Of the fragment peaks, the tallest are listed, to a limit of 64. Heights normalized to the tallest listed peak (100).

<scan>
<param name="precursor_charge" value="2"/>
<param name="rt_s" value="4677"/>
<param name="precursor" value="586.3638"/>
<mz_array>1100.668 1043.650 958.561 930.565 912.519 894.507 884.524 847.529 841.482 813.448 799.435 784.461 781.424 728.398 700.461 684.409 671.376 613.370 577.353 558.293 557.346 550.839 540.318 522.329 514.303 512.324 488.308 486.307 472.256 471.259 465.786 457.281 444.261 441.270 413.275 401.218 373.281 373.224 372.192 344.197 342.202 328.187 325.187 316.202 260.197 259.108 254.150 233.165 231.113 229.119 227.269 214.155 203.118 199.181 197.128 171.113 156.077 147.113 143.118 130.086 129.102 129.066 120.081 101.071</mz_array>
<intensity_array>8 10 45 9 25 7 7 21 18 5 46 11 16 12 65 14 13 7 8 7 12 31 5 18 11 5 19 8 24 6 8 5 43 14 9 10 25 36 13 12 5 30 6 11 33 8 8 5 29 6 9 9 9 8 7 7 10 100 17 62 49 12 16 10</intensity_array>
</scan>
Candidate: AGLT[Dehydrated]FLVDLIK [90%]
Mods: dehydration on T4; Molecular formula: C57H94N12O14; Explained intensity: 76%; Backbone bonds with an ion: 9 of 10; Precursor neutral mass: 1170.713 Da; Residues whose order the peaks leave open: L6-V7
Marked peaks: 101.071 a2 | 120.081 F immonium | 129.066 b2 | 129.102 y1-H2O | 130.086 y1-NH3 | 143.118 GL-CO internal | 147.113 y1 | 171.113 GL internal | 197.128 LT[Dehydrated] internal | 203.118 T[Dehydrated]F-CO internal | 214.155 a3 | 229.119 DL internal | 231.113 T[Dehydrated]F internal | 254.150 GLT[Dehydrated] internal | 260.197 y2 | 325.187 b4 | 328.187 LVD internal | 342.202 DLI internal | 344.197 LT[Dehydrated]F internal | 373.281 y3 | 401.218 GLT[Dehydrated]F internal | 441.270 LVDL internal | 444.261 a5 | 457.281 LT[Dehydrated]FL internal | 465.786 y8(2+) | 472.256 b5 | 488.308 y4 | 522.329 y9(2+) | 550.839 y10(2+) | 577.353 prec-H2O(2+) | 684.409 b7 | 700.461 y6 | 781.424 b8-H2O | 799.435 b8 | 847.529 y7 | 884.524 a9 | 894.507 b9-H2O | 912.519 b9 | 930.565 y8 | 1043.650 y9 | 1100.668 y10

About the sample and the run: The digesting enzyme was trypsin. How were the ions fragmented? By HCD.